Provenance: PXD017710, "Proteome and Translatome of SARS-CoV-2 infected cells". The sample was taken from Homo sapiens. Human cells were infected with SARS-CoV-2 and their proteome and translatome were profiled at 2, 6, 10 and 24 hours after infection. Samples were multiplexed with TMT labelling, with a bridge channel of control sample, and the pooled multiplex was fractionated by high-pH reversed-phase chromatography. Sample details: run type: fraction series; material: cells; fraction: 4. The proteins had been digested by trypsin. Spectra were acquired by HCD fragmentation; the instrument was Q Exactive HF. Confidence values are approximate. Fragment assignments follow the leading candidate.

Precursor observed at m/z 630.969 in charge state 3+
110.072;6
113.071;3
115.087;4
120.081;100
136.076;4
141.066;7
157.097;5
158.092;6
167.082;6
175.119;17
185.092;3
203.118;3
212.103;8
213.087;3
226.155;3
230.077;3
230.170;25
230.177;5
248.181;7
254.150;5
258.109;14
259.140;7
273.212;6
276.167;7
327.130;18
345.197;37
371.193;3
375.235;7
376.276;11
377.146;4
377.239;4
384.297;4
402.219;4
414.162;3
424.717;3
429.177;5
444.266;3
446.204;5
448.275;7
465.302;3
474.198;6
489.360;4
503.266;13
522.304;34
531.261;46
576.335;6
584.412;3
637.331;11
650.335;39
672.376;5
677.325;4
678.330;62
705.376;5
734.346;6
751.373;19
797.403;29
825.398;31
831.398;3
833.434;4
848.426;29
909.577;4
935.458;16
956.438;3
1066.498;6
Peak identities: 175.119 y1+, 276.167 y2+, 375.235 y3+, 522.304 y4+, 637.331 y5+, 751.373 y6+, 848.426 y7+, 424.717 y7++, 935.458 y8+, 1066.498 y9+, 345.197 b1+, 402.219 b2+, 531.261 b3+, 678.330 b4+, 825.398 b5+, 956.438 b6+, 158.092 y1-NH3+, 259.140 y2-NH3+, 734.346 y6-NH3+, 831.398 y7-NH3+, 503.266 a3+, 650.335 a4+, 797.403 a5+, 157.097 int(SP-CO), 167.082 int(SP-H2O), 185.092 int(SP), 212.103 int(PN), 230.077 int(ND), 327.130 int(PND), 377.146 int(NDF), 414.162 int(SPND), 474.198 int(PNDF), 120.081 immonium F, 230.170 tag ion
Interpretation: [TMT6plex]-N[Deamidated]GEFFMSPNDFVTR
Posterior probability: 0.99
Other possibilities: nothing close
Calculated monoisotopic mass: 1889.8821 Da
Bond coverage: 13 of 13
Source protein: Electrogenic aspartate/glutamate antiporter SLC25A13, mitochondrial (SLC25A13, Q9UJS0)
Protein positions: 30-43
Observed mass: 1889.885 Da